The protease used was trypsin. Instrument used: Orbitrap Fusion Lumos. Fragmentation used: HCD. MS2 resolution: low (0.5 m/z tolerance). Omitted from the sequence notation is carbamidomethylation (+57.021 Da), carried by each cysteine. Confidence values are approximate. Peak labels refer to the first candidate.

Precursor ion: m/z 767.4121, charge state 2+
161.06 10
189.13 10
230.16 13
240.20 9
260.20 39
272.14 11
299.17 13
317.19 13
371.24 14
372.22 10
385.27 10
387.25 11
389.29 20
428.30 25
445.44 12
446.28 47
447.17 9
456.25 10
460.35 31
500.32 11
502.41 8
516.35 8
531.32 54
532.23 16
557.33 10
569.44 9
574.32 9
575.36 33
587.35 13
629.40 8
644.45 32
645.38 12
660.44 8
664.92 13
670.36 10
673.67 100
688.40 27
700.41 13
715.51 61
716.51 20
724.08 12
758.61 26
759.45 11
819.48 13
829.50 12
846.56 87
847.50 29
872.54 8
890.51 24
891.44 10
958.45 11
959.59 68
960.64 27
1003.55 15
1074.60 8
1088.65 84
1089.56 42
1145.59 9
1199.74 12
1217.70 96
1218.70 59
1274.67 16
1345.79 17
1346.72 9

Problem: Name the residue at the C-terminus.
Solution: K, lysine.

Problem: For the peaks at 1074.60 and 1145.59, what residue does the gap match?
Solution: Taking the difference yields 70.99, in agreement with alanine (A), residue mass 71.04.

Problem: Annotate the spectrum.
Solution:
ion	m/z
y2 +LK	260.20
y3 +E	389.29
y4 +A	460.35
y5 +A	531.32
y6 +I	644.45
y7 +A	715.51
y8 +M	846.56
y9 +L	959.59
y10 +E	1088.65
y11 +E	1217.70
y12 +K	1345.79
y12 2+	673.67
y13 2+ +T	724.08
b2 +ST	189.13
b3 +K	317.19
b4 +E	446.28
b5 +E	575.36
b6 +L	688.40
b7 +M	819.48
b8 +A	890.51
b9 +I	1003.55
b9 2+	502.41
b10 +A	1074.60
b11 +A	1145.59
b12 +E	1274.67
y3-H2O	371.24
y8-NH3	829.50
b3-H2O	299.17
b4-H2O	428.30
b5-H2O	557.33
b6-H2O	670.36
b8-H2O	872.54
a2	161.06
a6	660.44
parent-H2O 2+	758.61
b4 isotope	447.17
y5 isotope	532.23
y6 isotope	645.38
y7 isotope	716.51
y8 isotope	847.50
b8 isotope	891.44
y9 isotope	960.64
y10 isotope	1089.56
y11 isotope	1218.70
y12 isotope	1346.72

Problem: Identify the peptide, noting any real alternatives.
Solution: STKEELMAIAAELK
Confidence: firm

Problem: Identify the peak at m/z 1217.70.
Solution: The peak at m/z 1217.70 comes from y11, that is, the last 11 residues (EELMAIAAELK), charge 1+.

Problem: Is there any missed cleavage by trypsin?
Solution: No cut occurred after K3, so the count is 1.

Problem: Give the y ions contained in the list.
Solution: y2, y3, y4, y5, y6, y7, y8, y9, y10, y11, y12 and y13.

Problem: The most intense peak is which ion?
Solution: The peak at m/z 673.67 comes from y12 2+, that is, the last 12 residues (KEELMAIAAELK), charge 2+.